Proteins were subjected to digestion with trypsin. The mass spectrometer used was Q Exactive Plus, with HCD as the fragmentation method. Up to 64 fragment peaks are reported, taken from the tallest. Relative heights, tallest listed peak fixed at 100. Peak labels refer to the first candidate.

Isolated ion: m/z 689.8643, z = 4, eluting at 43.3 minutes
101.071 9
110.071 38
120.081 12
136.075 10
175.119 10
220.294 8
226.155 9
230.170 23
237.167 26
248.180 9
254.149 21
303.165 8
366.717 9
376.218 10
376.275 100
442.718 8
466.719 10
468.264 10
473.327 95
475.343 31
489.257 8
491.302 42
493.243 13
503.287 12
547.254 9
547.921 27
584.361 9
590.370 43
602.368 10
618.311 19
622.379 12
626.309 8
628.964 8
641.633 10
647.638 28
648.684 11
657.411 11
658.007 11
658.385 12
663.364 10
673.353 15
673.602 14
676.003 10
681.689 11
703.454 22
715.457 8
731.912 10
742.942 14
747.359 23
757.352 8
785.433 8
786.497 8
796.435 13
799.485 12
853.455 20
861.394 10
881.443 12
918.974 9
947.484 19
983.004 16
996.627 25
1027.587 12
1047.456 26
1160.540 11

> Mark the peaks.
376.275 y1 +K(+229.16); 491.302 y2 +D; 590.370 y3 +V; 703.454 y4 +L; 622.379 y9 2+; 547.254 b3 +(+229.16)-DSD; 442.718 b6 2+ +VTH; 493.243 b7 2+ +T; 757.352 b11 2+; 547.921 b12 3+ +Q; 647.638 b15 3+ +IEG; 101.071 Imm-Q; 110.071 Imm-H; 120.081 Imm-F; 230.170 intact tag

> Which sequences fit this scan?
(+229.16)-DSDVTHTPM(+15.99)FHQIEGLLVDK(+229.16)
Probability correct: 0.99

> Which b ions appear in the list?
b3, b6, b7, b11, b12 and b15.

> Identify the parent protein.
Phenylalanine--tRNA ligase alpha subunit (pheS, A0ABX6NIE3), residues 201 to 220.

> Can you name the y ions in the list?
y1, y2, y3, y4 and y9.